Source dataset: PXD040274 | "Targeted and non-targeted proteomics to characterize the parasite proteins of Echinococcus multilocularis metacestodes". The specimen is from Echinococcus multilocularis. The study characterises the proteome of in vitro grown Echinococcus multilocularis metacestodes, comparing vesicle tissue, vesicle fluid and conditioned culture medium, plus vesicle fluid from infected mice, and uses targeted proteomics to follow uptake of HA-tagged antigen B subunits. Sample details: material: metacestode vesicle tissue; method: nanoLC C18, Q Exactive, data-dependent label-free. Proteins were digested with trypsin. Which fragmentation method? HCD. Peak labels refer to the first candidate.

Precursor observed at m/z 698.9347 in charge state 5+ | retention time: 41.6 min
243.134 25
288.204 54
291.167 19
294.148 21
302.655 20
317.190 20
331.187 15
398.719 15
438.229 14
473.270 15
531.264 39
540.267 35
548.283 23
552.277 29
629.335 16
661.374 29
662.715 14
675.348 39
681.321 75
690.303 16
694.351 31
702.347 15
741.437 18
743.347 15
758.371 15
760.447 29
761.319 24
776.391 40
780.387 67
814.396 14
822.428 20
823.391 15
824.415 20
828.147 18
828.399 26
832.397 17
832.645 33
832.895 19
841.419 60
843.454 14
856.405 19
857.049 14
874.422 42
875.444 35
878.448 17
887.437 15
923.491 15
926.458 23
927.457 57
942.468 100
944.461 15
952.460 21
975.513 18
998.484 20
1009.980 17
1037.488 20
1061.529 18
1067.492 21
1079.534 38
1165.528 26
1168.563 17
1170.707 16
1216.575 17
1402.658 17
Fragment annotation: 874.422 is b_7, 294.148 is y_2, 1037.488 is b_8, 690.303 is b_5
Possible sequences: {"FRC[Carbamidomethyl]PEALYQPSFLGMEAVGIHETTFN[Deamidated]SIM[Oxidation]K": "uncertain", "FRC[Carbamidomethyl]PEALYQPSFLGMEAVGIHETTFNSIM[Oxidation]K with an M+1 precursor": "outside chance"}
The 1 Da shift has two readings: isotope or deamidation.
Measured neutral mass: 3489.637 Da